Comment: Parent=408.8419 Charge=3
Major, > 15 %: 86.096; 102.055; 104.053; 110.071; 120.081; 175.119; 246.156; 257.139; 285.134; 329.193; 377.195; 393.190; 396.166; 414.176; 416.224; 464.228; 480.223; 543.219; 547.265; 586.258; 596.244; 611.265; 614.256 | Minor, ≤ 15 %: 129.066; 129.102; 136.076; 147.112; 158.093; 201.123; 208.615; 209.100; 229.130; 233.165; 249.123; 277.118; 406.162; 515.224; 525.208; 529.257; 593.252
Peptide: HFEEAM[Oxidation]SMAR, 0.60; HFEEAMSM[Oxidation]AR, 0.40
Too few site-determining ions to place the modification firmly.
Protein: CDC48 protein (SMACR_00109, A0A8S8ZNS3)
Taxon: Sordaria macrospora
Marked peaks, taking the likeliest candidate:
175.119 y1 +R
246.156 y2 +A
377.195 y3 +M
464.228 y4 +S
611.265 y5 +M[Oxidation]
285.134 b2 +HF
414.176 b3 +E
543.219 b4 +E
614.256 b5 +A
158.093 y1-NH3
229.130 y2-NH3
547.265 y5-CH4SO
593.252 y5-H2O
396.166 b3-H2O
525.208 b4-H2O
596.244 b5-H2O
257.139 a2
515.224 a4
586.258 a5
249.123 FE-CO internal
277.118 FE internal
406.162 FEE internal
102.055 imm(E)
104.053 imm(M)
110.071 imm(H)
120.081 imm(F)

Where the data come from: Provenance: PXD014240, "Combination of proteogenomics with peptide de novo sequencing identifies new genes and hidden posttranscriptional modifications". The material is from Sordaria macrospora. Conditions of this sample: strain: R19027 (wild type); genotype: wild type; genome: PRJNA391581; material: mycelium; time: 7 days; medium: BMM liquid medium; method: trypsin digestion, pH 8. The proteins had been digested by trypsin.